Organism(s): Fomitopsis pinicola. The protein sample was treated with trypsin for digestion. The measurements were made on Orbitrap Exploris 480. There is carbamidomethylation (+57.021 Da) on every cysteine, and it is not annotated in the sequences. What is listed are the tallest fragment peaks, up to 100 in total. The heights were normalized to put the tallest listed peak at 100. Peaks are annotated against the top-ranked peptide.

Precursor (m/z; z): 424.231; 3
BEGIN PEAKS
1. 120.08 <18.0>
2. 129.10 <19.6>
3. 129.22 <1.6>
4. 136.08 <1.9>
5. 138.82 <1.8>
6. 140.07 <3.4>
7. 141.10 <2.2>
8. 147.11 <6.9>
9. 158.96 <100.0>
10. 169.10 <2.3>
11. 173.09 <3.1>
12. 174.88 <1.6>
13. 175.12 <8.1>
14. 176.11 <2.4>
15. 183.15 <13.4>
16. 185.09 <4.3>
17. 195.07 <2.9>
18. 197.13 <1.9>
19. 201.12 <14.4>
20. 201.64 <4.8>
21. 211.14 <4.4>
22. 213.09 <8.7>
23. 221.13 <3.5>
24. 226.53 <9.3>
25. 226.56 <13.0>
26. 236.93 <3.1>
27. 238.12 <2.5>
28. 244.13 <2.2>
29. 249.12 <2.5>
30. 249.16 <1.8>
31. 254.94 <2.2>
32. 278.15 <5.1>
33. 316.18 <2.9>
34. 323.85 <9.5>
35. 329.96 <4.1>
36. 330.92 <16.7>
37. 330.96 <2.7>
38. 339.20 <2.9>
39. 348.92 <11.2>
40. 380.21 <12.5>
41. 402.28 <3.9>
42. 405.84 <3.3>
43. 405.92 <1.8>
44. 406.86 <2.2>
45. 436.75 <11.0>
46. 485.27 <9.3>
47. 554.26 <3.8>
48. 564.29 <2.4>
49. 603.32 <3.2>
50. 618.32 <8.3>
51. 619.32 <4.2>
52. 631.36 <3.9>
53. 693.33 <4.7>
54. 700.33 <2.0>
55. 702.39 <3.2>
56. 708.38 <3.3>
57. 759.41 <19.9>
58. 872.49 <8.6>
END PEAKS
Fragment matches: 175.12 = y1, 201.64 = y3++, 213.09 = b2-H2O, 316.18 = y5++, 323.85 = y9+++, 339.20 = APLG internal, 380.21 = y7++, 402.28 = y3, 436.75 = y8++, 485.27 = y9++, 631.36 = y5, 702.39 = y6, 759.41 = y7, 872.49 = y8
Leading candidate: ETAPLGANDVKR (prob. 99%)
Molecular formula: C53H91N17O19 | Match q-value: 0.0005 | Protein: Polyketide synthase-like phosphopantetheine-binding domain-containing protein (FOMPIDRAFT_1026200, S8DLR4)